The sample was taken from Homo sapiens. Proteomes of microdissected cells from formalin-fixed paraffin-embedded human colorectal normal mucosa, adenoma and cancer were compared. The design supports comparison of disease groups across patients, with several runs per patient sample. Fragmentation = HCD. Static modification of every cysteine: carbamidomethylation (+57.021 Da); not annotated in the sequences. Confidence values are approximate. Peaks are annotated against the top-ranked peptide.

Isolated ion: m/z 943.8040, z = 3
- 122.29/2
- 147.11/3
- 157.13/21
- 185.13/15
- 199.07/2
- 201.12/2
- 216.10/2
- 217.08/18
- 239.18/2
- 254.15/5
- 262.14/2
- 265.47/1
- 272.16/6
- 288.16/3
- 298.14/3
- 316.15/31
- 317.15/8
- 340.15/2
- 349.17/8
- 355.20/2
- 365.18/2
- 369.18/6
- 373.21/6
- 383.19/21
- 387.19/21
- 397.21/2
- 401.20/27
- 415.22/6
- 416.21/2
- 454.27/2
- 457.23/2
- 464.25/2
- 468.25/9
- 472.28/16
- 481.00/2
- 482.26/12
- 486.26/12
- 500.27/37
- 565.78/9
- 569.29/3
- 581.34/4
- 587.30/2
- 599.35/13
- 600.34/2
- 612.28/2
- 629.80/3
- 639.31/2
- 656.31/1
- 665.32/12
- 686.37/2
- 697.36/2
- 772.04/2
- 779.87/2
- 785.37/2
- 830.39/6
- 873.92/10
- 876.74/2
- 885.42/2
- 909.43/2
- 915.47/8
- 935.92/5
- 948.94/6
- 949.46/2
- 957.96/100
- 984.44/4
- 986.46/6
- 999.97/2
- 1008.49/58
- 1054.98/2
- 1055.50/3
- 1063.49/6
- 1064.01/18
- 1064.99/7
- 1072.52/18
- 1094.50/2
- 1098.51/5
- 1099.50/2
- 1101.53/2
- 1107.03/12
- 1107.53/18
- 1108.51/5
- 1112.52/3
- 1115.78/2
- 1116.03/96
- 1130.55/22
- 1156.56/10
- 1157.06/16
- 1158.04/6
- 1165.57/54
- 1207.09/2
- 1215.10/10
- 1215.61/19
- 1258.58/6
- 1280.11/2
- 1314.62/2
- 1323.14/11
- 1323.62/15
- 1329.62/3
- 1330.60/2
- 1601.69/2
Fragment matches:
  957.96 y19(2+)
  1116.03 y22(2+)
  1008.49 y20(2+)
  1165.57 y23(2+)
  500.27 b5
  316.15 int SEV
  401.20 b4
  1130.55 y10
  157.13 a2
  383.19 b4-H2O
  1215.61 y24(2+) M+1
  1064.01 y21-NH3(2+)
  1107.53 y22-NH3(2+)
  1072.52 y21(2+)
  217.08 int SE
  1157.06 y23-NH3(2+)
  472.28 a5
  185.13 b2
  599.35 b6
  665.32 y6
  482.26 b5-H2O
  1107.03 y22-H2O(2+)
  1323.14 y26(2+)
  1215.10 y24(2+)
  873.92 y17(2+)
  1156.56 y23-H2O(2+)
  565.78 y10(2+)
  349.17 y3
  317.15 int SQT
  915.47 b9
  415.22 int SEVV
  272.16 b3
  373.21 a4
  830.39 y16(2+)
  1063.49 y21-H2O(2+)
  948.94 y19-H2O(2+)
  254.15 b3-H2O
  581.34 b6-H2O
  298.14 int SEV-H2O
  147.11 y1
  1329.62 y13
  629.80 y12(2+)
  1112.52 y10-H2O
  1314.62 y26-NH3(2+)
  201.12 int IS
  909.43 y18(2+)
  949.46 y19-NH3(2+)
  686.37 b7
  999.97 y20-NH3(2+)
  416.21 int VSQT
  216.10 int SQ
  779.87 y15(2+)
  262.14 y2
  199.07 int SE-H2O
  656.31 y13-H2O(2+)
Proposed sequence: AISEVVSQTPASTTQAGAPPRDTSQSDK (0.99)
Precursor error: +4.0 ppm
Matched intensity: 82%
Observed mass: 2828.390 Da
Order not fixed by the main ion series: A1-I2, T14-Q15, G17-A18, P19-D22, T23-Q25